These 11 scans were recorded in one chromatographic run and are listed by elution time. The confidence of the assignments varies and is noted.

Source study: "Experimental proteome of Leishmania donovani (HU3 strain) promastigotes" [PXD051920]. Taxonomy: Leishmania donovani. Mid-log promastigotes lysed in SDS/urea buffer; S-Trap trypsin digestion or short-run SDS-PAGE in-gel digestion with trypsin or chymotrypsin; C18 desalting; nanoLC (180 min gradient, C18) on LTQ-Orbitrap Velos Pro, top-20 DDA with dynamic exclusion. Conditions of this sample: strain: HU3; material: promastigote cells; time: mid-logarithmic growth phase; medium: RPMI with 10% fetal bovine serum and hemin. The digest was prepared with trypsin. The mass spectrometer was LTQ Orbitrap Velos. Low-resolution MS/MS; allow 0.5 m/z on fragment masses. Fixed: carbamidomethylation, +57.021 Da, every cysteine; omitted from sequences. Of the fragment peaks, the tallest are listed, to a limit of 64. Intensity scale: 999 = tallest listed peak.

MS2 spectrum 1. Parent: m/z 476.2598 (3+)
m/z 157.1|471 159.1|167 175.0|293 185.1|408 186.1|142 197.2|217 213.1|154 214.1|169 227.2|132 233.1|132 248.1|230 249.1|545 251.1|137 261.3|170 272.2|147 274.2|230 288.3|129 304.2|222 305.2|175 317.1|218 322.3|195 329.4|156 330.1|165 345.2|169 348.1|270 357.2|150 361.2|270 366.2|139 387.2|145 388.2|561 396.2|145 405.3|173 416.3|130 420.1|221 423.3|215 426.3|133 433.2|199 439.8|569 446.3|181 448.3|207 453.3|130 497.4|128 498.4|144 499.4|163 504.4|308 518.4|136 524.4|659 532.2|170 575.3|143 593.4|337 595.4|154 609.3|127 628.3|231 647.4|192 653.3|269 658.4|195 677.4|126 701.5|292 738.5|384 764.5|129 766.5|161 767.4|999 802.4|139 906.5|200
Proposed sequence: QHVRPGVETTFR 0.98
Calculated monoisotopic mass: 1425.7477 Da
Cleavages seen: 6 of 11
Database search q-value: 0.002
Source protein: ribose-phosphate diphosphokinase (CGC20_10440, E0Z5R2)
Organism: Leishmania donovani
Assigned peaks:
157.1 y1-H2O
175.0 y1
248.1 b2-H2O
249.1 b2-NH3
261.3 b4++
304.2 y2-H2O
322.3 y2
388.2 y10+++ or b7++
405.3 y7++ or y3-H2O
423.3 y3
524.4 y4
653.3 y5
906.5 y8

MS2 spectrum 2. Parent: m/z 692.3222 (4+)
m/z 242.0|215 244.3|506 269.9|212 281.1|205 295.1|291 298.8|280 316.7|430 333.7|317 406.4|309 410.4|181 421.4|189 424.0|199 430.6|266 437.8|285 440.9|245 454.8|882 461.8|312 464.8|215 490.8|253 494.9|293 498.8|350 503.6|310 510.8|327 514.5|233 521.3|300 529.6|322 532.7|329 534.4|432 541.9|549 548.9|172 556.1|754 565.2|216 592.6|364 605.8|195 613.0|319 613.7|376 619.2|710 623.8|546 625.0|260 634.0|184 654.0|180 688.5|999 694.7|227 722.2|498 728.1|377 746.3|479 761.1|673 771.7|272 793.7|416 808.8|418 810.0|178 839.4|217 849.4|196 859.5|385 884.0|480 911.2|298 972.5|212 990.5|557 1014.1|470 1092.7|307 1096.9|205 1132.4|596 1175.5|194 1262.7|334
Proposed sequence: not identified

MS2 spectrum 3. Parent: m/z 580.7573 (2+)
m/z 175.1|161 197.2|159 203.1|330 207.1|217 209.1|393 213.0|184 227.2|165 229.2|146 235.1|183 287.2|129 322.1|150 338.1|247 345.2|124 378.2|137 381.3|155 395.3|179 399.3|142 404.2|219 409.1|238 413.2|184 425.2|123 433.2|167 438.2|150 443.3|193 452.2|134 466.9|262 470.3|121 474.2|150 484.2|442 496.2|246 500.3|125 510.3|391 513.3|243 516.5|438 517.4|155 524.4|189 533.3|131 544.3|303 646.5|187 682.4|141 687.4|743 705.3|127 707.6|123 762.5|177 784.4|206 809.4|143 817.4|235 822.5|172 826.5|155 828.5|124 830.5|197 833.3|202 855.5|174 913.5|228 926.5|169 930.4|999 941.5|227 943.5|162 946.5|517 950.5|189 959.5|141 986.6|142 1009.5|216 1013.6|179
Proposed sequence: VMNEYDAYR 0.90
Calculated monoisotopic mass: 1159.4968 Da
Cleavages seen: 6 of 8
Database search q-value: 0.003
Source protein: Hypothetical_protein_conserved (CGC20_22840, A0A3Q8IKU7)
Organism: Leishmania donovani
Assigned peaks:
175.1 y1
203.1 a2
213.0 b2-H2O
338.1 y2
345.2 b3
409.1 y3 or y6++
474.2 b4
524.4 y4
687.4 y5
930.4 y7
986.6 b8

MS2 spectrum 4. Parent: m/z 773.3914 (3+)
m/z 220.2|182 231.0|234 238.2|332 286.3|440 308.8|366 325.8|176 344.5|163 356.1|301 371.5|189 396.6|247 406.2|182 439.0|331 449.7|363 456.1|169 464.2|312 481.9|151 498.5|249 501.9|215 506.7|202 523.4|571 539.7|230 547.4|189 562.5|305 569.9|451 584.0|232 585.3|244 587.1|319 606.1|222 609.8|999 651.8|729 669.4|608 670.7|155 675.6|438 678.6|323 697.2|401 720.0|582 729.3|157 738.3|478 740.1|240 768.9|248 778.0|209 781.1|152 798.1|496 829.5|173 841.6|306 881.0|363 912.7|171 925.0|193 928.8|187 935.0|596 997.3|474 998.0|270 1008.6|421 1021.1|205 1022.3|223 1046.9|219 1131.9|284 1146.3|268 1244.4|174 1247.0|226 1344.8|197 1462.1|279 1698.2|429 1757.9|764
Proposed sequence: not identified

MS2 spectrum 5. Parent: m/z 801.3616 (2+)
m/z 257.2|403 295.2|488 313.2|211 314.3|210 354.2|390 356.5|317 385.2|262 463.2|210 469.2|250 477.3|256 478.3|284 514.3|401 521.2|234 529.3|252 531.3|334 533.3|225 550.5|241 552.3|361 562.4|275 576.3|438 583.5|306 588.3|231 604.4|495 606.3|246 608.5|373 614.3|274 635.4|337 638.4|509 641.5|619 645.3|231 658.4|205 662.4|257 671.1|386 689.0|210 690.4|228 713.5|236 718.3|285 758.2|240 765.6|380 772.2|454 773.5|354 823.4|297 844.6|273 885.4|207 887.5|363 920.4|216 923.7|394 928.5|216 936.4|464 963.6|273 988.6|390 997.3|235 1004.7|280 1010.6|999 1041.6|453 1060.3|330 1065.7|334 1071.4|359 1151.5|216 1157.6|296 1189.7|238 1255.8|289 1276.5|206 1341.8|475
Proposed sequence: no reliable match

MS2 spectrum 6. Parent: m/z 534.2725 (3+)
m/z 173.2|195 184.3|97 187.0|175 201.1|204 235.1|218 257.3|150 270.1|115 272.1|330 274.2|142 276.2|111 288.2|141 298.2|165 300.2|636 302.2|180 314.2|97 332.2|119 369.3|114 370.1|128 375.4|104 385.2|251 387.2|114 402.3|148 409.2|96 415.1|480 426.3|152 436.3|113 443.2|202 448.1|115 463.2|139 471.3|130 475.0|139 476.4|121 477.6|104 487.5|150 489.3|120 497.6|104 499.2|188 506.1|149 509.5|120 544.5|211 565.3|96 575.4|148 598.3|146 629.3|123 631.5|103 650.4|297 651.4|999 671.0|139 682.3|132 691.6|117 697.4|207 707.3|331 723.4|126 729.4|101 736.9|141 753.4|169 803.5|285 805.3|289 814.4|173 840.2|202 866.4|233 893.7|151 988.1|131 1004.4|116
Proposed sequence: LWDVASGHCVSTLR 0.85
Calculated monoisotopic mass: 1599.7828 Da
Cleavages seen: 8 of 13
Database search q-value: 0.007
Source protein: WD domain, G-beta repeat family protein (CGC20_35710, A0A3S7WR72)
Organism: Leishmania donovani
Assigned peaks:
270.1 y2-H2O
272.1 a2
288.2 y2
300.2 b2
387.2 a3
415.1 b3
476.4 y4
544.5 y10++
575.4 y5
651.4 y12++
729.4 b7
866.4 b8

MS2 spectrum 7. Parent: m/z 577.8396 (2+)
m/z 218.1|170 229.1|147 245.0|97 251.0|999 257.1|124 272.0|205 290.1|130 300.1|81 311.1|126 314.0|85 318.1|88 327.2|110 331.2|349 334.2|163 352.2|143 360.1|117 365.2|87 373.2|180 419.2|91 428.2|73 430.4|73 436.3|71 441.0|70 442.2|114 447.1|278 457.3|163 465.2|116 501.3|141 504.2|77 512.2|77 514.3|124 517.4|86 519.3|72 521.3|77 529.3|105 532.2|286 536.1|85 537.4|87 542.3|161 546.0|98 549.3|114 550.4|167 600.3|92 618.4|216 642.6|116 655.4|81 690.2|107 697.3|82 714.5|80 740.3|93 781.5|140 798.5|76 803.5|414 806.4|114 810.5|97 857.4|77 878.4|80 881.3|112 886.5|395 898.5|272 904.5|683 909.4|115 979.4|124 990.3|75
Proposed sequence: LHTILMDLAK 0.90
Calculated monoisotopic mass: 1153.6529 Da
Cleavages seen: 6 of 9
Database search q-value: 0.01
Assigned peaks:
218.1 y2
251.0 b2
331.2 y3
334.2 b3-H2O
352.2 b3
428.2 y4-H2O
465.2 b4
512.2 y9-H2O++
521.3 y9++
803.5 y7
806.4 b7-H2O
886.5 y8-H2O
904.5 y8

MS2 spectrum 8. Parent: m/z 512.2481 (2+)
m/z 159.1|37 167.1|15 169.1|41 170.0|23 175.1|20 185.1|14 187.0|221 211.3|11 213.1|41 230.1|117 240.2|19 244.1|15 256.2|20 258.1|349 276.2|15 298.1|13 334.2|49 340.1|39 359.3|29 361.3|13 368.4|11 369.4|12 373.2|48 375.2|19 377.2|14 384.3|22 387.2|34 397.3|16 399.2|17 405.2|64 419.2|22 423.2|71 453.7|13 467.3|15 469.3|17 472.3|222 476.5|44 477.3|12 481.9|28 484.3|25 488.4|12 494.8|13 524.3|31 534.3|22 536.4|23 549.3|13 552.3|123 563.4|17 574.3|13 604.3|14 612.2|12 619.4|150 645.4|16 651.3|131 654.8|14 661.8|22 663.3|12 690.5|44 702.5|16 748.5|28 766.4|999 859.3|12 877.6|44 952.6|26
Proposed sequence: AWDDLFEK 0.95
Calculated monoisotopic mass: 1022.4709 Da
Cleavages seen: 6 of 7
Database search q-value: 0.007
Assigned peaks:
159.1 immonium W
230.1 a2
258.1 b2
373.2 b3
405.2 y3-H2O
423.2 y3
536.4 y4
651.3 y5
766.4 y6
877.6 b7
952.6 y7

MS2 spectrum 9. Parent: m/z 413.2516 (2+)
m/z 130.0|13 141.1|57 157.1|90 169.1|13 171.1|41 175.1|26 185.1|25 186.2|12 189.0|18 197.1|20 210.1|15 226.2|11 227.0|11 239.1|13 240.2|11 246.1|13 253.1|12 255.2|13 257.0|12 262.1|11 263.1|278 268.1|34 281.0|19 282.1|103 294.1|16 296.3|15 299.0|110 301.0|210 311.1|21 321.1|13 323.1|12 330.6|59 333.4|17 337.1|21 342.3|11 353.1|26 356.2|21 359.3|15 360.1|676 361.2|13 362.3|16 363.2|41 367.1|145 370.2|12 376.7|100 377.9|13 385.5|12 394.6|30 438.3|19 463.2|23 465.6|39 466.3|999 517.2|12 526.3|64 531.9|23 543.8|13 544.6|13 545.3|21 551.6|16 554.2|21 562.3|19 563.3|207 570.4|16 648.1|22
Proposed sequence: GLPVNVAR 0.45
Assigned peaks:
157.1 y1-H2O
171.1 b2
175.1 y1
268.1 b3
367.1 b4
463.2 b5-H2O
563.3 b6-NH3

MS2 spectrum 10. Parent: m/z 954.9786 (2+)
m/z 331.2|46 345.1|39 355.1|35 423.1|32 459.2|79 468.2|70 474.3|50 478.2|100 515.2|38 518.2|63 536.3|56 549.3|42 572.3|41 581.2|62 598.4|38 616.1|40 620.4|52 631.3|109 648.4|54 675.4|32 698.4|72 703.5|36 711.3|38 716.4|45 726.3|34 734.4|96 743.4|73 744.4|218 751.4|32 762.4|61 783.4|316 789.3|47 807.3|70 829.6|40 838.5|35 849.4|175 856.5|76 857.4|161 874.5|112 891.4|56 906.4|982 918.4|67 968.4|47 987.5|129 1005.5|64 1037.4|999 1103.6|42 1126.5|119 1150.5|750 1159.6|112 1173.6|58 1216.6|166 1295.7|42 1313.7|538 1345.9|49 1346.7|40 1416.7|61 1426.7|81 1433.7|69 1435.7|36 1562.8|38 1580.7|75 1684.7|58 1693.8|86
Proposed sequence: LYDTAEGGFGDPVIDALR 0.90
Calculated monoisotopic mass: 1907.9265 Da
Cleavages seen: 7 of 17
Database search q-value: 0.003
Source protein: Cytoplasmic dynein 2 light intermediate chain 1 (CGC20_34990, A0A3S5H7T0)
Organism: Leishmania donovani
Assigned peaks:
474.3 y4
478.2 y9++
536.3 a5
675.4 b6-H2O
783.4 y7
789.3 b8-H2O
807.3 b8
1126.5 b11
1159.6 y11
1216.6 y12
1416.7 y14
1435.7 b14

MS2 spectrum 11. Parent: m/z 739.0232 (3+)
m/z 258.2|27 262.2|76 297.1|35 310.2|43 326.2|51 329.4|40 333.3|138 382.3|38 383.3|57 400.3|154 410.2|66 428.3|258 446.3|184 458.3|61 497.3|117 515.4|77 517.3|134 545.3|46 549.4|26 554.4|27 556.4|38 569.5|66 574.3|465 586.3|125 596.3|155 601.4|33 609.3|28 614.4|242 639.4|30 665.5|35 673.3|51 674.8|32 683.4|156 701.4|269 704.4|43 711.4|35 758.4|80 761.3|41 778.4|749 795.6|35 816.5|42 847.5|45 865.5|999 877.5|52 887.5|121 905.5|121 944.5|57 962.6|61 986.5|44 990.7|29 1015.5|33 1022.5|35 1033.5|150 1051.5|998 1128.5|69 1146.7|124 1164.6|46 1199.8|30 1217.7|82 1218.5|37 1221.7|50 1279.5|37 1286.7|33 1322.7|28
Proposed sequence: unassigned